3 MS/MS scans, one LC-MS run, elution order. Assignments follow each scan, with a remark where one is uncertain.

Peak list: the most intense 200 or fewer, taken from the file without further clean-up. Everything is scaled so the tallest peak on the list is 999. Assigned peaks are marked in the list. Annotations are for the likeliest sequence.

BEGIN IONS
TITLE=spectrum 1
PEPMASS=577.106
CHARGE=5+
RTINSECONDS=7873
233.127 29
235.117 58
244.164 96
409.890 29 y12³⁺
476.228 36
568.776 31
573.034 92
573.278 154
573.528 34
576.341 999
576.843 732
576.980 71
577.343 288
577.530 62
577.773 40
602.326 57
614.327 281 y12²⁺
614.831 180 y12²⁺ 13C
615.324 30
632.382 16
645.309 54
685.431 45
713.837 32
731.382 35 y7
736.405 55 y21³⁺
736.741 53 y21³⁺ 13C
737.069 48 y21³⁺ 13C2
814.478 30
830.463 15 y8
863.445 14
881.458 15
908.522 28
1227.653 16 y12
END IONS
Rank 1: NTKDNTPAVIHYSIVPGDKVEVDVAAK at M+1
Confidence in the match: weak
Competing matches: NTKDN[Deamidated]TPAVIHYSIVPGDKVEVDVAAK, very weak; N[Deamidated]TKDNTPAVIHYSIVPGDKVEVDVAAK, very weak
The extra dalton could be deamidation or an isotope peak.
Measured neutral mass: 2880.494 Da (M+1 peak)

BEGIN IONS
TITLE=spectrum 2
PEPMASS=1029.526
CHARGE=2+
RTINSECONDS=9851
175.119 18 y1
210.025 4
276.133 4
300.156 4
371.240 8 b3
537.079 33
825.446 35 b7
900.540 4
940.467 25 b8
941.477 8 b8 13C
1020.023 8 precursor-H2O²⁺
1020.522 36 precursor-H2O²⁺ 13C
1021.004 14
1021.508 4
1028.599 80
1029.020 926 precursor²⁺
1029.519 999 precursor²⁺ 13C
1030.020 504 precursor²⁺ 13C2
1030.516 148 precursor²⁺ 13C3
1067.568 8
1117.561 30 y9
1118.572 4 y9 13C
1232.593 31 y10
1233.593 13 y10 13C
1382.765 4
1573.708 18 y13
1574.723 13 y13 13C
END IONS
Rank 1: LTRIPEDDLEQQMEALR at M+1
Confidence in the match: strong
Formula: C86H145N25O31S
Measured neutral mass: 2057.037 Da (M+1 peak)
Order not fixed by the main ion series: L1-R3, P5-D7, L9-L16

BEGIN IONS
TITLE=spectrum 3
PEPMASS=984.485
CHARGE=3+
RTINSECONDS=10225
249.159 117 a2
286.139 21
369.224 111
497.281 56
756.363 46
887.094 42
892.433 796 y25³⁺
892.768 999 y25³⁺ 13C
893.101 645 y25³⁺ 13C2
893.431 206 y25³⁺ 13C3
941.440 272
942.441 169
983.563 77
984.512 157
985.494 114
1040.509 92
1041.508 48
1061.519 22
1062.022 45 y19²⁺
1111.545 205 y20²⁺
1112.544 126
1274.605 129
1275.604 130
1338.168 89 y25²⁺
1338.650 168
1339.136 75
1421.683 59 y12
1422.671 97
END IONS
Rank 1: YLPNGNAVTN[Deamidated]LSLATSEQWTDKQSGQK
Confidence in the match: very weak
Competing matches: YLPNGNAVTNLSLATSEQWTDKQ[Deamidated]SGQK, very weak; YLPNGNAVTNLSLATSEQWTDKQSGQ[Deamidated]K, very weak; YLPNGNAVTNLSLATSEQ[Deamidated]WTDKQSGQK, very weak
Too few site-determining ions to place the modification firmly.
Measured neutral mass: 2950.433 Da

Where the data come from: Organism: Pseudomonas putida KT2440. Experimental condition: strain: PaW85 (KT2440 isogenic); material: whole cells; genotype: wild type; medium: M9 glucose + casamino acids; time: mid-log phase. Digest: trypsin. For these measurements the instrument was LTQ Orbitrap XL.